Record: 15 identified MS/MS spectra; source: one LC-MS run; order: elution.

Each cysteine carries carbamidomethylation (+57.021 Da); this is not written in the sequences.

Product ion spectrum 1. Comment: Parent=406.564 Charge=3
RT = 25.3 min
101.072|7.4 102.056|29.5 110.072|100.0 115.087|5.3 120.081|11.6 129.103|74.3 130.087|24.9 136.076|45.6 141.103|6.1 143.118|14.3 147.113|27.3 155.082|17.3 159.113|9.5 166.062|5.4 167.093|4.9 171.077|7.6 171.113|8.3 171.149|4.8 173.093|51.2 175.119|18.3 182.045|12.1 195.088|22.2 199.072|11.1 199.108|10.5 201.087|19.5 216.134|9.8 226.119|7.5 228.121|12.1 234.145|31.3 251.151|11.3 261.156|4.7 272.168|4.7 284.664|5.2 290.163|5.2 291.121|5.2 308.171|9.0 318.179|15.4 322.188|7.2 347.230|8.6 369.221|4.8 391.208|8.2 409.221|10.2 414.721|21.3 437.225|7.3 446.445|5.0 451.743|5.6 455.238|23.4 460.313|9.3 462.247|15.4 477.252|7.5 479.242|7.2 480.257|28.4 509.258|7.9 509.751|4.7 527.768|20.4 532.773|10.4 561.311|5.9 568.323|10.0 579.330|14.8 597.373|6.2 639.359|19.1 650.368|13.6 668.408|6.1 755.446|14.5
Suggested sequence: HGLTAVAIHGNK (99%)
Monoisotopic mass: 1216.6677 Da
Share of listed intensity explained: 59%
Fragment ions:
110.072 → imm(H)
129.103 → y1-H2O
130.087 → y1-NH3
143.118 → int. GL-CO
147.113 → y1
155.082 → int. TA-H2O
167.093 → a2
171.113 → int. GL
173.093 → int. TA
195.088 → b2
228.121 → y4^2
251.151 → int. IH
261.156 → y2
284.664 → y5^2
290.163 → b6^2
308.171 → b3
318.179 → y3
322.188 → int. AIH
391.208 → b4-H2O
409.221 → b4
437.225 → y4-H2O
455.238 → y4
462.247 → b5-H2O
480.257 → b5
561.311 → b6-H2O
568.323 → y5
579.330 → b6
639.359 → y6
650.368 → b7

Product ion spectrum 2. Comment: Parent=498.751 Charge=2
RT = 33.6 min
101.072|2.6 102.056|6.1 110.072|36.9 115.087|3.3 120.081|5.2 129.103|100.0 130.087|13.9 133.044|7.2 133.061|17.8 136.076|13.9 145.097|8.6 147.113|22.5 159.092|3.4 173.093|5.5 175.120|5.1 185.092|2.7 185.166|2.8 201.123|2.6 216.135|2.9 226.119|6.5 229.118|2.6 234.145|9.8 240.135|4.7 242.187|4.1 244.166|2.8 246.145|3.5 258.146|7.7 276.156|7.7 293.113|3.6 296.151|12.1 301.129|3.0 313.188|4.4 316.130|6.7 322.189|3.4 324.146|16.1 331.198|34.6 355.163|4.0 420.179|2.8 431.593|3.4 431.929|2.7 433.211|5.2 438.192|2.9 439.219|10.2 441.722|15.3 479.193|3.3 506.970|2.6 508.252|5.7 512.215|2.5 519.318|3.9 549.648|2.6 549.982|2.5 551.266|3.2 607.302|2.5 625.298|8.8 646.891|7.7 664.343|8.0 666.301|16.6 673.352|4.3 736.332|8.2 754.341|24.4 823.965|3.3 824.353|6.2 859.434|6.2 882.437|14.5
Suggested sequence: HWNIDPSK (99%)
Monoisotopic mass: 995.4825 Da
Share of listed intensity explained: 50%
Fragment ions:
110.072 → imm(H)
129.103 → y1-H2O
130.087 → y1-NH3
147.113 → y1
159.092 → imm(W)
216.135 → y2-H2O
234.145 → y2
296.151 → a2
313.188 → y3-H2O
324.146 → b2
331.198 → y3
420.179 → b3-H2O
438.192 → b3
666.301 → b5
673.352 → y6
859.434 → y7

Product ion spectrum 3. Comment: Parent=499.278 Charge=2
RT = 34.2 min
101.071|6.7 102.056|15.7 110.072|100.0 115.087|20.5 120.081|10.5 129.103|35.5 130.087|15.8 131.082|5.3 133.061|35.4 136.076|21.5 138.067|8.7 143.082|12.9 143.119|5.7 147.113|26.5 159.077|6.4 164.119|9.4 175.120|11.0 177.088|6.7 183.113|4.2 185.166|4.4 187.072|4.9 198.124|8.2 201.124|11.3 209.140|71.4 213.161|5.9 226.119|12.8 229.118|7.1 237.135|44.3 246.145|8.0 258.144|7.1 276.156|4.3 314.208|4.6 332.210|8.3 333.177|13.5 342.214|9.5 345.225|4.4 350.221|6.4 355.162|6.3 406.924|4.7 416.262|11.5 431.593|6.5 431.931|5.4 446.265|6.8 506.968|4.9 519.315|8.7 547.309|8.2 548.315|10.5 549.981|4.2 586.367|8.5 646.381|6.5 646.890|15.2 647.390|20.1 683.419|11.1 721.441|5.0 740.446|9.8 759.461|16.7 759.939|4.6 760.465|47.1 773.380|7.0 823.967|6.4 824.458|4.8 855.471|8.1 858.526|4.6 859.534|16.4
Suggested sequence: AADGPGLAAVR (90%)
Monoisotopic mass: 996.5352 Da
Share of listed intensity explained: 12%
Fragment ions:
115.087 → a2
143.082 → b2
175.120 → y1
342.214 → y7^2
345.225 → y3
416.262 → y4
586.367 → y6
683.419 → y7
740.446 → y8
855.471 → y9

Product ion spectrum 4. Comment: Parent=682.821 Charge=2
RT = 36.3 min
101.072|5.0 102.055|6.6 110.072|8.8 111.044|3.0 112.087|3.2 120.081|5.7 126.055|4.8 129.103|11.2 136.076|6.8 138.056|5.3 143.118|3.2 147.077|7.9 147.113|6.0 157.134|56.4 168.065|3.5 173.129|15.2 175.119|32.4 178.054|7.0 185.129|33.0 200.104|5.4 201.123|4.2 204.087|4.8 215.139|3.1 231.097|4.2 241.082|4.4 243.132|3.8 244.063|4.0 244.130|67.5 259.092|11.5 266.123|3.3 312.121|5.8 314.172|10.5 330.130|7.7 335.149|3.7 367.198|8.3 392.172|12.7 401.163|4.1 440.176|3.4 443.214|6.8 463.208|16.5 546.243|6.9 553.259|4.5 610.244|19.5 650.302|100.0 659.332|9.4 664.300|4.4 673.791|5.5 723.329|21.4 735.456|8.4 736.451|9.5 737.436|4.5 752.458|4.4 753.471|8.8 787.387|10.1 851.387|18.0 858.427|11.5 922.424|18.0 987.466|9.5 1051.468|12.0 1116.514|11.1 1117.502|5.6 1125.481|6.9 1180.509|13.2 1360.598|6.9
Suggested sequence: AIEEAQLM(ox)AGCR (99%)
Monoisotopic mass: 1363.6224 Da
Share of listed intensity explained: 48%
Fragment ions:
101.072 → imm(Q)
102.055 → imm(E)
112.087 → imm(R-NH3)
157.134 → a2
175.119 → y1
185.129 → b2
312.121 → int. EEA-H2O
314.172 → b3
330.130 → int. EEA
335.149 → y2
392.172 → y3
443.214 → b4
463.208 → y4
546.243 → y5-CH4SO
610.244 → y5
659.332 → y6-CH4SO
723.329 → y6
787.387 → y7-CH4SO
851.387 → y7
858.427 → y8-CH4SO
922.424 → y8
987.466 → y9-CH4SO
1051.468 → y9
1116.514 → y10-CH4SO
1180.509 → y10

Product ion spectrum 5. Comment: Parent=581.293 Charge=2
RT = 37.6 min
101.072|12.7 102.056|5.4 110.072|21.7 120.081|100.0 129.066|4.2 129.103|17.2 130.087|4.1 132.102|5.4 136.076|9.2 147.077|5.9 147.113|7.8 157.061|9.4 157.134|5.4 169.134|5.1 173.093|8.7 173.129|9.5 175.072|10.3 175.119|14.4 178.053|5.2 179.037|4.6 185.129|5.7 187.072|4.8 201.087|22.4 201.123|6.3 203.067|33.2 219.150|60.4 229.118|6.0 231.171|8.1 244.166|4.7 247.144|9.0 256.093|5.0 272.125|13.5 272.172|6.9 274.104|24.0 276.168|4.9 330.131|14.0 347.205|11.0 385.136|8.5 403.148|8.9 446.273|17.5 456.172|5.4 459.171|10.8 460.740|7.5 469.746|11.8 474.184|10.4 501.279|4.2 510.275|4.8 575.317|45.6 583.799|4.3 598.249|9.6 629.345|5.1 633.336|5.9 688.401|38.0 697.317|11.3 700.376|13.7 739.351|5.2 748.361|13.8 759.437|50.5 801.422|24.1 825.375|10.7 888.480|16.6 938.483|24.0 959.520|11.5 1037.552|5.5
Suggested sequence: SDAEAIEVATR (99%)
Monoisotopic mass: 1160.5673 Da
Share of listed intensity explained: 38%
Fragment ions:
102.056 → imm(E)
175.072 → a2
175.119 → y1
203.067 → b2
256.093 → b3-H2O
272.125 → int. AEA
274.104 → b3
276.168 → y2
347.205 → y3
385.136 → b4-H2O
403.148 → b4
446.273 → y4
456.172 → b5-H2O
474.184 → b5
575.317 → y5
688.401 → y6
759.437 → y7
888.480 → y8
959.520 → y9

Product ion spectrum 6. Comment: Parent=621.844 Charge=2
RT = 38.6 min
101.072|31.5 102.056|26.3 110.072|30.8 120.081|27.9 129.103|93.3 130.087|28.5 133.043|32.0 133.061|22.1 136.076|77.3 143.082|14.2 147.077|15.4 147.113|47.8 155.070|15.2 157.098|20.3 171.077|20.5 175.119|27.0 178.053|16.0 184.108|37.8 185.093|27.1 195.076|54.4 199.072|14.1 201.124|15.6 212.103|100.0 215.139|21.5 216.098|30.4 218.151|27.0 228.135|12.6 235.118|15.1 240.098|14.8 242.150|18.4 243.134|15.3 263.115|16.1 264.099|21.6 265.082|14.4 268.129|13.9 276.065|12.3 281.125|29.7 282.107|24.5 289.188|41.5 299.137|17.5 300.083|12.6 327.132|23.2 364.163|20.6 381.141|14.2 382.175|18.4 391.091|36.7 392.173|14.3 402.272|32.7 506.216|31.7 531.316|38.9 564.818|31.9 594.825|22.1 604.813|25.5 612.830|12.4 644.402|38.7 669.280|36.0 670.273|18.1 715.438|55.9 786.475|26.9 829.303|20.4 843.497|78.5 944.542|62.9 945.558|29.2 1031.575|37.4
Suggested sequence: NPSTGAAIEIAAK (99%)
Monoisotopic mass: 1241.6616 Da
Share of listed intensity explained: 57%
Fragment ions:
102.056 → imm(E)
129.103 → y1-H2O
130.087 → y1-NH3
143.082 → int. AA
147.113 → y1
157.098 → int. PS-CO
184.108 → a2
185.093 → int. PS
195.076 → b2-NH3
201.124 → y2-NH3
212.103 → b2
215.139 → int. IE-CO
218.151 → y2
243.134 → int. IE
281.125 → b3-H2O
282.107 → b3-NH3
289.188 → y3
299.137 → b3
382.175 → b4-H2O
402.272 → y4
531.316 → y5
564.818 → y12^2
612.830 → prec-H2O^2
644.402 → y6
715.438 → y7
786.475 → y8
843.497 → y9
944.542 → y10
1031.575 → y11

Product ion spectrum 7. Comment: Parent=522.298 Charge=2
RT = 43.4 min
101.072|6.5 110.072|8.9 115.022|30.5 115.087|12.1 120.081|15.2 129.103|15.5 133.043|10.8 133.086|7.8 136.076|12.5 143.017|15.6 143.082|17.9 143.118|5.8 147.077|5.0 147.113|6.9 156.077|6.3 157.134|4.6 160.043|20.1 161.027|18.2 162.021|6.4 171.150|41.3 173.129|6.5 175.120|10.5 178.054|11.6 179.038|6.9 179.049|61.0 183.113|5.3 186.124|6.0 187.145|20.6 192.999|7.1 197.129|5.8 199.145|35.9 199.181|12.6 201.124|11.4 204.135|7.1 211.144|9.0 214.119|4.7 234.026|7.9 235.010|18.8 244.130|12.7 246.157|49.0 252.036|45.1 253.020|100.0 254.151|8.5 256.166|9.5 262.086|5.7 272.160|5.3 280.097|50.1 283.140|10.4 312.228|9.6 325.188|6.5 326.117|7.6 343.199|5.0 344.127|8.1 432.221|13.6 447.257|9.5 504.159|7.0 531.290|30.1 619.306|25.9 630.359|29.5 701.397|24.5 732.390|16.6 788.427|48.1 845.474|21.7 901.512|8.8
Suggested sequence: AALSAVVADAR (99%)
Monoisotopic mass: 1042.5771 Da
Share of listed intensity explained: 26%
Fragment ions:
115.087 → a2
143.082 → b2
175.120 → y1
246.157 → y2
254.151 → int. ALS-H2O
256.166 → b3
272.160 → int. ALS
325.188 → b4-H2O
343.199 → b4
432.221 → y4
531.290 → y5
630.359 → y6
701.397 → y7
788.427 → y8
901.512 → y9

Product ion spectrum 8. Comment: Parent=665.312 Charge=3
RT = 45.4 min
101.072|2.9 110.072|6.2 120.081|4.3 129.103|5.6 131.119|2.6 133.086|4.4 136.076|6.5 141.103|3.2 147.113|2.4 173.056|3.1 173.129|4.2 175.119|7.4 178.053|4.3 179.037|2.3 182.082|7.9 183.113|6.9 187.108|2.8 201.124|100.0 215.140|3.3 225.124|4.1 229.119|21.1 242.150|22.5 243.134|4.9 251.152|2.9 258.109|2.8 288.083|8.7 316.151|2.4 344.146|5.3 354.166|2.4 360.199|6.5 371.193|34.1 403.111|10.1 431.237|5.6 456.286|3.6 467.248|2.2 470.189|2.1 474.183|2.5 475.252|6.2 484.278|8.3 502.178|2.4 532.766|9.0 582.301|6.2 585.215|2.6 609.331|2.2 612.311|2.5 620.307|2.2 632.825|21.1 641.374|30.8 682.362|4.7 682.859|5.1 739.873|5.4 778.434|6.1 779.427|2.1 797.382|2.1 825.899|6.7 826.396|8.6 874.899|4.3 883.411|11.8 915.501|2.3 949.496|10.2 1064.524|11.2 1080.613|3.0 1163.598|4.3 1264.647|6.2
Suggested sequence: DLDGDDVTVDGNHPLAGQR (99%)
Monoisotopic mass: 1992.9137 Da
Share of listed intensity explained: 71%
Fragment ions:
101.072 → imm(Q)
110.072 → imm(H)
173.056 → int. DG
175.119 → y1
201.124 → a2
229.119 → b2
242.150 → int. LAG
288.083 → int. DGD
316.151 → a3
344.146 → b3
360.199 → y3
403.111 → int. DGDD
431.237 → y4
475.252 → y9^2
532.766 → y10^2
582.301 → y11^2
632.825 → y12^2
641.374 → y6
682.362 → y13^2
682.859 → y13^2+i
739.873 → y14^2
778.434 → y7
797.382 → y15^2
825.899 → y16^2
826.396 → y16^2+i
874.899 → y17-NH3^2
883.411 → y17^2
949.496 → y9
1064.524 → y10
1163.598 → y11
1264.647 → y12

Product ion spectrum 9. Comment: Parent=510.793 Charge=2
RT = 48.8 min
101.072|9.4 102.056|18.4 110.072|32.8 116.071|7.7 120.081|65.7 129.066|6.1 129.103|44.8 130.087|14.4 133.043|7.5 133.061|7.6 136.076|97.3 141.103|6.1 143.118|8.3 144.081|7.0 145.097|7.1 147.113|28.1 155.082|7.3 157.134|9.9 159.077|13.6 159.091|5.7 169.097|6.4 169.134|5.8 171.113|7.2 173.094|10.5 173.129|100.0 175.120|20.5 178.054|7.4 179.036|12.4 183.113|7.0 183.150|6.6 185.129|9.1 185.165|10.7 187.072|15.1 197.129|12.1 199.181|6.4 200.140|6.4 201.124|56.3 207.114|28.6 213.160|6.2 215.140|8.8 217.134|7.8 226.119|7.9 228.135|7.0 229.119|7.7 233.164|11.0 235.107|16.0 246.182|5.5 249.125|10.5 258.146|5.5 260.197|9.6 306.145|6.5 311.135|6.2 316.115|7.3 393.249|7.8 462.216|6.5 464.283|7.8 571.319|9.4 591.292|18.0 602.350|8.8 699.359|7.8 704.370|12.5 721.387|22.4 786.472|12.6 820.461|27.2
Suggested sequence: YAAIINDIK (98%)
Monoisotopic mass: 1019.5651 Da
Share of listed intensity explained: 27%
Fragment ions:
129.103 → y1-H2O
130.087 → y1-NH3
136.076 → imm(Y)
147.113 → y1
207.114 → a2
235.107 → b2
260.197 → y2
306.145 → b3
602.350 → y5
786.472 → y7

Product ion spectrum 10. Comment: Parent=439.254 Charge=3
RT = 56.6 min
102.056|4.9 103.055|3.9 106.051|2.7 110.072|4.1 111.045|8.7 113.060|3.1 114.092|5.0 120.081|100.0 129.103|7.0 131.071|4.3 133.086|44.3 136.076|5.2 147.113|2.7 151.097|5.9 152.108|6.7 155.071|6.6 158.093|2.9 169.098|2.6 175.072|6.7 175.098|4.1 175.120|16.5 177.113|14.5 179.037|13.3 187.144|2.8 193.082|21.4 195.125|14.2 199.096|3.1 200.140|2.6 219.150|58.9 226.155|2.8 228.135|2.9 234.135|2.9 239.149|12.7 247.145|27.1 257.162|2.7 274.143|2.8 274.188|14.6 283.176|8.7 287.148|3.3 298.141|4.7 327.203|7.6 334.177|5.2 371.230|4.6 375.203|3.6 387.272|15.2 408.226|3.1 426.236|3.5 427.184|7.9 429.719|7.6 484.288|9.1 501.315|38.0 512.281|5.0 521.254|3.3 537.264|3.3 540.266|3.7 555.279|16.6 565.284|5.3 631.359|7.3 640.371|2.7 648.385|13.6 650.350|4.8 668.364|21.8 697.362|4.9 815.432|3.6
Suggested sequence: KPAEELFNLVR (99%)
Monoisotopic mass: 1314.7296 Da
Share of listed intensity explained: 48%
Fragment ions:
102.056 → imm(E)
120.081 → imm(F)
158.093 → y1-NH3
169.098 → int. PA
175.120 → y1
200.140 → int. NL-CO
226.155 → b2
228.135 → int. NL
257.162 → y2-NH3
274.188 → y2
298.141 → int. PAE
327.203 → int. NLV
375.203 → int. LFN
387.272 → y3
426.236 → b4
427.184 → int. PAEE
484.288 → y4-NH3
501.315 → y4
537.264 → b5-H2O
540.266 → int. PAEEL
555.279 → b5
631.359 → y5-NH3
640.371 → a6
648.385 → y5
650.350 → b6-H2O
668.364 → b6
815.432 → b7

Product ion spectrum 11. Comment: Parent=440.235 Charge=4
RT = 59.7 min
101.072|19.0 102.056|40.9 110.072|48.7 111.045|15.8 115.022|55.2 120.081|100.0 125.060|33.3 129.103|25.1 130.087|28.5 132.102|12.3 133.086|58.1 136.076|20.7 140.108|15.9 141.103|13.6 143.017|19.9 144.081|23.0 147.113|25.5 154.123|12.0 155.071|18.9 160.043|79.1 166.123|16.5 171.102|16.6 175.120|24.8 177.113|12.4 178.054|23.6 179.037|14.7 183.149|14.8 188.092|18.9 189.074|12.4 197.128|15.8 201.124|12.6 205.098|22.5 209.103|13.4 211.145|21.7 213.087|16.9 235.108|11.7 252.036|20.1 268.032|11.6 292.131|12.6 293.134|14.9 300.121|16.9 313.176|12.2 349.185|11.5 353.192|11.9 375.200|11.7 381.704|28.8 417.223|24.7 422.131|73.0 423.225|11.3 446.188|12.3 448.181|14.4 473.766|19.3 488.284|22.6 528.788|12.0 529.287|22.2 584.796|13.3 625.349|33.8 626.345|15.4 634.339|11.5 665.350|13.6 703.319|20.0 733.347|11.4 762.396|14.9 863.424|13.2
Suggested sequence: APDSLAEQIAHHLAER (90%)
Monoisotopic mass: 1756.8856 Da
Share of listed intensity explained: 25%
Fragment ions:
101.072 → imm(Q)
102.056 → imm(E)
110.072 → imm(H)
141.103 → a2
175.120 → y1
300.121 → int. PDS
313.176 → y5^2
375.200 → y3
381.704 → y6^2
417.223 → y7^2
473.766 → y8^2
488.284 → y4
528.788 → y9-H2O^2
529.287 → y9-NH3^2
625.349 → y5
762.396 → y6

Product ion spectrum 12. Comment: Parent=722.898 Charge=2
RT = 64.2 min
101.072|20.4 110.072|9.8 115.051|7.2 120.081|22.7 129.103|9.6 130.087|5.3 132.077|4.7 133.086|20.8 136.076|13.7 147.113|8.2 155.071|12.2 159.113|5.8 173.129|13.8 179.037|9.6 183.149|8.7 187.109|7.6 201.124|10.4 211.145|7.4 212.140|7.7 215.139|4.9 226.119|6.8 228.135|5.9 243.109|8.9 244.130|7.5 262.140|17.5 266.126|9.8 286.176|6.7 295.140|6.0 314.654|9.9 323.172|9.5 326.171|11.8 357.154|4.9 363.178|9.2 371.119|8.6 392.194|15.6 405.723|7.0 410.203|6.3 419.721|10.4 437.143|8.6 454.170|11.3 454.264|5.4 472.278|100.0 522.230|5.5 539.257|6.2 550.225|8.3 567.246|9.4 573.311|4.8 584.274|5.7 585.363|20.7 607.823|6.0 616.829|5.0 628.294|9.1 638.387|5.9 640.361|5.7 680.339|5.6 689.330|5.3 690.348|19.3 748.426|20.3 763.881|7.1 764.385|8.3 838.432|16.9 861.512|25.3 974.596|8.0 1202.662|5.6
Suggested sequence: GGQNNLLYLPLDK (99%)
Monoisotopic mass: 1443.7722 Da
Share of listed intensity explained: 48%
Fragment ions:
101.072 → imm(Q)
115.051 → b2
129.103 → y1-H2O
130.087 → y1-NH3
136.076 → imm(Y)
147.113 → y1
183.149 → int. LP-CO
211.145 → int. LP
228.135 → int. NL
243.109 → b3
244.130 → y2-H2O
262.140 → y2
326.171 → int. PLD
357.154 → b4
454.170 → b5-NH3
454.264 → y4-H2O
472.278 → y4
584.274 → b6
585.363 → y5
680.339 → b7-NH3
748.426 → y6
861.512 → y7
974.596 → y8

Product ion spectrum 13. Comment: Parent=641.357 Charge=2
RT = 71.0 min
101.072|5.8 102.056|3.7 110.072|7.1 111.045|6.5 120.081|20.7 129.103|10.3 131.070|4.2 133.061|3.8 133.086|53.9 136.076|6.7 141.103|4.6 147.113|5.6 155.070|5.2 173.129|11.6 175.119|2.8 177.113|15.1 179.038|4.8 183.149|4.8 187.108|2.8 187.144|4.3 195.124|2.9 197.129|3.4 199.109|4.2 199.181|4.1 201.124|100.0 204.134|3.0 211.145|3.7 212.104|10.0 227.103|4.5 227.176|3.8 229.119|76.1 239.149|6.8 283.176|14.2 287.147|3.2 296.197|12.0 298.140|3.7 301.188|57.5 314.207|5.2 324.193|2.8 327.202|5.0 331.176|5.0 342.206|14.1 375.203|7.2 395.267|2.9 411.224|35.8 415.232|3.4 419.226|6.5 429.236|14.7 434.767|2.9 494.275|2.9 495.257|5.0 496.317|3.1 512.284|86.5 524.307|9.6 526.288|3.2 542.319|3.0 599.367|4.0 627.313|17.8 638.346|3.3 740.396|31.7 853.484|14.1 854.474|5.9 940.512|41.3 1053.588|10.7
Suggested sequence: DIISILDPNPGK (99%)
Monoisotopic mass: 1280.6976 Da
Share of listed intensity explained: 69%
Fragment ions:
129.103 → y1-H2O
147.113 → y1
187.108 → y2-NH3
199.181 → int. II-CO
201.124 → a2
204.134 → y2
212.104 → int. PN
227.176 → int. II
229.119 → b2
283.176 → y3-H2O
301.188 → y3
314.207 → a3
324.193 → b3-H2O
342.206 → b3
411.224 → b4-H2O
415.232 → y4
429.236 → b4
495.257 → y5-NH3
512.284 → y5
524.307 → b5-H2O
542.319 → b5
627.313 → y6
740.396 → y7
853.484 → y8
940.512 → y9
1053.588 → y10

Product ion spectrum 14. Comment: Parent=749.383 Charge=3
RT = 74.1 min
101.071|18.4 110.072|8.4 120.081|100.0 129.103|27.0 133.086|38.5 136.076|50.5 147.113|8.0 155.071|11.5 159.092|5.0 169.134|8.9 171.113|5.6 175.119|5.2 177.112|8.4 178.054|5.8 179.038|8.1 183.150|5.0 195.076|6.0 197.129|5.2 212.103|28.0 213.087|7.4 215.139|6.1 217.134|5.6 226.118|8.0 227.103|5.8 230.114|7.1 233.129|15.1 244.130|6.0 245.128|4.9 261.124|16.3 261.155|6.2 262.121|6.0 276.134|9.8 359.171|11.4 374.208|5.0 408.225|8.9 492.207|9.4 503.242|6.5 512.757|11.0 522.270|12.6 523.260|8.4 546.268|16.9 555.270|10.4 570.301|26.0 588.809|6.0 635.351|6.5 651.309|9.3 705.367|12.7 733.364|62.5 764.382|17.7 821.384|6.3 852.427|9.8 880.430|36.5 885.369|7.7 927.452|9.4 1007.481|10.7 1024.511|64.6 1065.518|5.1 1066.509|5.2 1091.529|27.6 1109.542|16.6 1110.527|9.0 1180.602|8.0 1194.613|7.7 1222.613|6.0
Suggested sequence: RLDANYFQTLPYLENFNK (99%)
Monoisotopic mass: 2245.1168 Da
Share of listed intensity explained: 72%
Fragment ions:
101.071 → imm(Q)
120.081 → imm(F)
129.103 → y1-H2O
136.076 → imm(Y)
147.113 → y1
197.129 → int. TL-H2O
212.103 → int. QT-H2O
215.139 → int. TL
230.114 → int. QT
233.129 → int. PY-CO
244.130 → y2-NH3
261.124 → int. PY
261.155 → y2
276.134 → int. FQ
374.208 → int. LPY
408.225 → y3
512.757 → y8^2
522.270 → y4
546.268 → b9-H2O^2
555.270 → b9^2
570.301 → b5
651.309 → y5
705.367 → a6
733.364 → b6
764.382 → y6
880.430 → b7
927.452 → y7
1007.481 → y8-NH3
1024.511 → y8
1091.529 → b9-H2O
1109.542 → b9
1222.613 → b10

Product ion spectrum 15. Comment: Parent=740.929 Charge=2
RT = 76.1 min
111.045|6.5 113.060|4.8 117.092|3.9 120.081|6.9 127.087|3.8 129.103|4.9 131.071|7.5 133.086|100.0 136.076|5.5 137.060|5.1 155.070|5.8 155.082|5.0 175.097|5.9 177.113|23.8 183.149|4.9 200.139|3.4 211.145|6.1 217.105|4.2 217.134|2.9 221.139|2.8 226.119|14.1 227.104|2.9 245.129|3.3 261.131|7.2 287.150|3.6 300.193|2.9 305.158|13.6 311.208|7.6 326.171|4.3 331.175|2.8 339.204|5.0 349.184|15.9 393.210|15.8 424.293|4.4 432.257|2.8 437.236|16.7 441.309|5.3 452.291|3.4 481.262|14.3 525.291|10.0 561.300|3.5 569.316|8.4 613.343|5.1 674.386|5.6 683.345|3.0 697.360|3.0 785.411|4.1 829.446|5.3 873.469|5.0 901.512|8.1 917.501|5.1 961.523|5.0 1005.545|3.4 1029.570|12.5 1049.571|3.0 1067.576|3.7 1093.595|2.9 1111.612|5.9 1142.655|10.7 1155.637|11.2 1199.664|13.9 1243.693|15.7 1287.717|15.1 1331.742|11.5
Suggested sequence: GPALLQNILESGLR (90%)
Monoisotopic mass: 1479.8409 Da
Share of listed intensity explained: 16%
Fragment ions:
127.087 → a2
155.082 → b2
226.119 → b3
311.208 → a4
339.204 → b4
424.293 → a5
432.257 → y4
452.291 → b5
561.300 → y5
674.386 → y6
901.512 → y8
1029.570 → y9
1142.655 → y10

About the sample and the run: The digest was prepared with trypsin. The instrument was Q Exactive, and the fragmentation method was HCD.